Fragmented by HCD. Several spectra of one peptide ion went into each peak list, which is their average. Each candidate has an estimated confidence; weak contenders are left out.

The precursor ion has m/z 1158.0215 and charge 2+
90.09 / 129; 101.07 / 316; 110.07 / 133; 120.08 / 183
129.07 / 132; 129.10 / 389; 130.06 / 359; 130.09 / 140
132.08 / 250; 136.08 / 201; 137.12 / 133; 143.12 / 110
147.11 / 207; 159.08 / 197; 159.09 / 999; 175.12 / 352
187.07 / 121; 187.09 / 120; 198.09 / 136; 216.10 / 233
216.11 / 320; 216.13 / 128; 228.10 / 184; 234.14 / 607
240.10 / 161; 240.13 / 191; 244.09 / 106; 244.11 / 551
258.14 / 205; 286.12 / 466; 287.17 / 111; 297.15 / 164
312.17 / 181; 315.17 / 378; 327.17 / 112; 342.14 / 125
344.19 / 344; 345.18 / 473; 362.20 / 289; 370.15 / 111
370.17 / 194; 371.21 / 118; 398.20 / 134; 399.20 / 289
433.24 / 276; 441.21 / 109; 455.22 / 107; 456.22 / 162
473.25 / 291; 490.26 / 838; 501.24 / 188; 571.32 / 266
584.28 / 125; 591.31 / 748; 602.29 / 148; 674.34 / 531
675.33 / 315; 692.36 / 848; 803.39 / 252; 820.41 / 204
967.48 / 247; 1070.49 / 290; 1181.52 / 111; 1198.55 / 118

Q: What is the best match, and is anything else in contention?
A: SGIGWTGSGGEQQCFQTTGAQSK (firm, 99%)

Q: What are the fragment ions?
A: 101.07 -> Q immonium, 120.08 -> F immonium, 129.07 -> internal GA, 129.10 -> y1-H2O, 130.09 -> y1-NH3, 147.11 -> y1, 159.08 -> internal TG, 159.09 -> W immonium, 187.07 -> internal GE, 198.09 -> internal QS-H2O, 216.10 -> internal QS, 216.11 -> internal GW-CO, 216.13 -> y2-H2O, 234.14 -> y2, 240.13 -> b3-H2O, 244.09 -> internal GGE, 244.11 -> internal GW, 258.14 -> b3, 287.17 -> a4, 297.15 -> b4-H2O, 315.17 -> b4, 344.19 -> y3-H2O, 345.18 -> y3-NH3, 362.20 -> y3, 433.24 -> y4, 473.25 -> a5, 490.26 -> y5, 501.24 -> b5, 584.28 -> b6-H2O, 591.31 -> y6, 602.29 -> b6, 675.33 -> y7-NH3, 692.36 -> y7, 820.41 -> y8, 967.48 -> y9, 1070.49 -> y10, 1181.52 -> y11-NH3, 1198.55 -> y11

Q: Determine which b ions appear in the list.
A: b3, b4, b5 and b6.

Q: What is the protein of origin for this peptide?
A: Maltoporin (lamB, P02943), residues 34 to 56.

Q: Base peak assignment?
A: The peak at m/z 159.09 belongs to W immonium, i.e. the immonium ion of tryptophan.